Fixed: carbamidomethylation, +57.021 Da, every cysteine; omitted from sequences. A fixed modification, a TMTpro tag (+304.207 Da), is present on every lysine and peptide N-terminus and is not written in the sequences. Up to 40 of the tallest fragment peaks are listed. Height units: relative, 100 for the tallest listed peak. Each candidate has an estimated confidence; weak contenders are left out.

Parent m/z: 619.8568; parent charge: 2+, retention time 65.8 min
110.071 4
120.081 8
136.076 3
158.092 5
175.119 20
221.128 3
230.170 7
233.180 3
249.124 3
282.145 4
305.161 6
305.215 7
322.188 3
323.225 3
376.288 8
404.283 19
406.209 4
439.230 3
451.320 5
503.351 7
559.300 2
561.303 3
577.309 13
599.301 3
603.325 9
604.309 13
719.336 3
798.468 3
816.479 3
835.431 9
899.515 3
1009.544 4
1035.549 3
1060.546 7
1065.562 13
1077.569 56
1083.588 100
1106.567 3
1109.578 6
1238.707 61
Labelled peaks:
mz,ion
175.119,y1
322.188,y2
835.431,y7
404.283,b1
503.351,b2
816.479,b5
158.092,y1-NH3
305.161,y2-NH3
406.209,y3-NH3
603.325,y5-H2O
604.309,y5-NH3
719.336,y6-NH3
798.468,b5-H2O
899.515,b6-H2O
376.288,a1
1238.707,parent
120.081,imm(F)
305.215,tag ion
Rank 1: VVDPTTFR
Assignment confidence: very high
Modified residues: only the fixed ones; Elemental formula: C50[13C]7H92N12[15N]2O16; Matched intensity: 43%; Cleavages seen: 5 of 7; Protein: Reticulon-4 receptor (Rtn4r, Q99M75); Residues: 120-127; Precursor neutral mass: 1237.699 Da; Order not shown by the fragments: D3-T5

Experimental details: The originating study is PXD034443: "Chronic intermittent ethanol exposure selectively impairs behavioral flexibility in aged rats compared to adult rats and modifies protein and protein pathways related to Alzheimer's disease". Species sampled: Rattus norvegicus. The sample: material: hippocampus; time: young adult (8 weeks old at start); tmt mix: ethanol gavage and water gavage rats; fraction: 4. Enzyme used for proteolysis: trypsin. For these measurements the instrument was Q Exactive HF.